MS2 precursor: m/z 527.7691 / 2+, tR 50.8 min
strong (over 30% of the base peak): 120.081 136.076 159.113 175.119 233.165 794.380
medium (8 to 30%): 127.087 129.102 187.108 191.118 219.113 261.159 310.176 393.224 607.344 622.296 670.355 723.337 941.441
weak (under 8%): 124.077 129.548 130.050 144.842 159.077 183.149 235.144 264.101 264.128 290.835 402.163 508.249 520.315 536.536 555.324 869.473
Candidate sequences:
1. IFATNDAFR, probability 0.99
Mods: none; Elemental formula: C48H71N13O14; Mass error: -0.7 ppm; Bonds covered: 7 of 8; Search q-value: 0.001; Neutral mass: 1053.524 Da; Order not shown by the fragments: A7-F8
Identified fragments: 120.081 Imm-F, 175.119 y1, 191.118 int(FA-CO), 219.113 int(FA), 233.165 a2, 261.159 b2, 393.224 y3, 402.163 int(ATND), 508.249 y4, 622.296 y5, 723.337 y6, 794.380 y7, 941.441 y8

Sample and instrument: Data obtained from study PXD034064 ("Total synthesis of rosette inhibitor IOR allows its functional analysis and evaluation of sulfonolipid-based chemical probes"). Digestion was done with trypsin.